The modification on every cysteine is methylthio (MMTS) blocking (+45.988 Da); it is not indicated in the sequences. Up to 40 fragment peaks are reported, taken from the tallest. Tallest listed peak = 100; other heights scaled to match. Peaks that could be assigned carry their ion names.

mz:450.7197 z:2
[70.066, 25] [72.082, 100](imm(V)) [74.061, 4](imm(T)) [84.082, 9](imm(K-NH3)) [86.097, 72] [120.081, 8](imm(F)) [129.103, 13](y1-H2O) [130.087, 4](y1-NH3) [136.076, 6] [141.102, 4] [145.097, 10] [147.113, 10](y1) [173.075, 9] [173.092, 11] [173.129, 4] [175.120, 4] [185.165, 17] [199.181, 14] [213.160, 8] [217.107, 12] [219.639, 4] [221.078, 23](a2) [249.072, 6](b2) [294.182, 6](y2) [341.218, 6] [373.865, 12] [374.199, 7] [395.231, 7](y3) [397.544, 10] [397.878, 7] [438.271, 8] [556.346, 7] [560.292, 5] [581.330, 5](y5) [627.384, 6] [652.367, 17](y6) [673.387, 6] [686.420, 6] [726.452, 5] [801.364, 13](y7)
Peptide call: VCASVTFK (prob. 99%)
Mods: only the fixed ones; Elemental formula: C39H65N9O11S2; Matched intensity: 44%; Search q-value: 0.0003; Protein: Exportin-2 (CSE1L, P55060); Species: Homo sapiens; Observed mass: 899.425 Da

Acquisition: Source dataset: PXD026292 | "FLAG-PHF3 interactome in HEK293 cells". This sample is of Homo sapiens origin. Sample details: strain: HEK293T; material: cells (anti-FLAG immunoprecipitate); treatment: empty vector control; time: 48 h after transfection; extract: glycine eluate, trypsin digest. Enzyme: trypsin. The mass spectrometer used was Q Exactive, with HCD as the fragmentation method.